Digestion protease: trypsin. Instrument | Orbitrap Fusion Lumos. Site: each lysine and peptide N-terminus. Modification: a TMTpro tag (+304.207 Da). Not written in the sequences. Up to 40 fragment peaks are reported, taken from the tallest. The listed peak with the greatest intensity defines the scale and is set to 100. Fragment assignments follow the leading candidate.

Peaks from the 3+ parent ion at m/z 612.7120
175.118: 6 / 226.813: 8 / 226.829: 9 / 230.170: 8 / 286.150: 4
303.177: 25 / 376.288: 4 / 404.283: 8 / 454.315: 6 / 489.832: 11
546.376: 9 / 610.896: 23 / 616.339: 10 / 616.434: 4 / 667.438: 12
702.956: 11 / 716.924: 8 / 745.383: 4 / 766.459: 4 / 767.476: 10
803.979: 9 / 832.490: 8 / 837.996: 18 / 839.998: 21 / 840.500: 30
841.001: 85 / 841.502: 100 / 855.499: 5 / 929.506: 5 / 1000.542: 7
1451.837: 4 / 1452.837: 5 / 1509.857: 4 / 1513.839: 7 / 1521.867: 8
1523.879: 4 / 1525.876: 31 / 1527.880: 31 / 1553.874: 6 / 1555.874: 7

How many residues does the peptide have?
Residues: 11.

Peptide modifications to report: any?
No modifications to list.

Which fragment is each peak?
303.177: y2
610.896: b6^2
667.438: b7^2
489.832: b4^2
702.956: b8^2
616.339: y5
767.476: b9^2
546.376: b5^2
716.924: y10^2
404.283: b1
1000.542: y9
175.118: y1
454.315: b3^2
929.506: y8
745.383: y6
376.288: a1
286.150: y2-17

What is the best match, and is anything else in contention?
VKAALELAEQR [0.99]

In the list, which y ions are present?
y1, y2, y5, y6, y8, y9 and y10.

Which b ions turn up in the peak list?
b1, b3, b4, b5, b6, b7, b8 and b9.

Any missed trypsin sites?
Yes, 1; the enzyme did not cut after K2.

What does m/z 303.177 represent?
m/z 303.177 represents y2, namely the last 2 residues (QR), charge 1+.